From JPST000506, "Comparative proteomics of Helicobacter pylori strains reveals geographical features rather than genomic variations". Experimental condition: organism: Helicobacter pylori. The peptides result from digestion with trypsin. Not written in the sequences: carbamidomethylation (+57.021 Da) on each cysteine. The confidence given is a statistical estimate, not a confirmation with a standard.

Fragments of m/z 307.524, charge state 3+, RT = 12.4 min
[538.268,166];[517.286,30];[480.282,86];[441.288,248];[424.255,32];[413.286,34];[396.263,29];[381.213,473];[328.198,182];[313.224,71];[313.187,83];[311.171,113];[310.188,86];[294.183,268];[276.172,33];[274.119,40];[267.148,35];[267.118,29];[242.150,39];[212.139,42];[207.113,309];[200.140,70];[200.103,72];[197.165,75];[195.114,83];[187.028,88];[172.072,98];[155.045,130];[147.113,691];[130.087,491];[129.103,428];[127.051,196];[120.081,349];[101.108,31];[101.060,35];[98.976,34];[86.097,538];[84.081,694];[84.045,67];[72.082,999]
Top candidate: KAQLVSFK
Confidence in the match: very high
Modified residues: none
Theoretical neutral mass: 919.5491 Da
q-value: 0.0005
Annotation:
[538.268,166] n/a;[517.286,30] n/a;[480.282,86] y4+;[441.288,248] n/a;[424.255,32] b4-NH3+;[413.286,34] n/a;[396.263,29] n/a;[381.213,473] y3+;[328.198,182] b3+;[313.224,71] n/a;[313.187,83] internal AQL;[311.171,113] b3-NH3+;[310.188,86] b3-H2O+;[294.183,268] y2+;[276.172,33] y2-H2O+;[274.119,40] n/a;[267.148,35] n/a;[267.118,29] n/a;[242.150,39] internal QL;[212.139,42] b4-H2O++;[207.113,309] n/a;[200.140,70] b2+;[200.103,72] internal AQ;[197.165,75] n/a;[195.114,83] n/a;[187.028,88] n/a;[172.072,98] n/a;[155.045,130] n/a;[147.113,691] y1+;[130.087,491] y1-NH3+;[129.103,428] y1-H2O+;[127.051,196] n/a;[120.081,349] immonium F;[101.108,31] a1+;[101.060,35] n/a;[98.976,34] n/a;[86.097,538] immonium L/I;[84.081,694] immonium K-NH3;[84.045,67] immonium Q-NH3;[72.082,999] immonium V